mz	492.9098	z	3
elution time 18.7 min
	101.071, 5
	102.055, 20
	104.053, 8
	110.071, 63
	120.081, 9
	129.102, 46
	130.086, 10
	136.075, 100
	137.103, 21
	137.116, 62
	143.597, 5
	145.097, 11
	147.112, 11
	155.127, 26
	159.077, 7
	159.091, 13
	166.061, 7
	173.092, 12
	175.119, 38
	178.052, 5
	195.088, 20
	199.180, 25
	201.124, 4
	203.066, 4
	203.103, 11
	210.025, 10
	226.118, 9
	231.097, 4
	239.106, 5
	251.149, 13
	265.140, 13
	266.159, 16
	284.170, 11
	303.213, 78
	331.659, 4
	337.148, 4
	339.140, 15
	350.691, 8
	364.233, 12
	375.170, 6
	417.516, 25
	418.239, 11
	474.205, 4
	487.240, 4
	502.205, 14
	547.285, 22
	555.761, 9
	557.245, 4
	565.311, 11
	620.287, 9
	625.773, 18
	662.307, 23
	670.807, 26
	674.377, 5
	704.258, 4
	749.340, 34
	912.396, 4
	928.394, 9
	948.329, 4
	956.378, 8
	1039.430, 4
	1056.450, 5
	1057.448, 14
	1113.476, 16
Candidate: IIHGSGYSDEDRK
Certainty: fair, 80%
Lower-ranked matches: IIHGSGYSDEDKR, speculative, 15%
Different peptides fit this precursor.
Peak identities for the leading candidate: 147.112 y1, 303.213 y2, 418.239 y3, 547.285 y4, 662.307 y5, 331.659 y5^2+, 749.340 y6, 375.170 y6^2+, 912.396 y7, 1056.450 y9, 1113.476 y10, 557.245 y10^2+, 625.773 y11^2+, 417.516 y11^3+, 364.233 b3, 565.311 b6, 129.102 y1-H2O, 130.086 y1-NH3, 143.597 y2-NH3^2+, 265.140 y4-H2O^2+, 1039.430 y9-NH3, 199.180 a2, 195.088 internal HG, 203.066 internal SD, 251.149 internal IH, 339.140 internal HGSG, 102.055 immonium E, 110.071 immonium H, 136.075 immonium Y

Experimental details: The sample was prepared from Homo sapiens. Digested with trypsin. Which fragmentation method? HCD.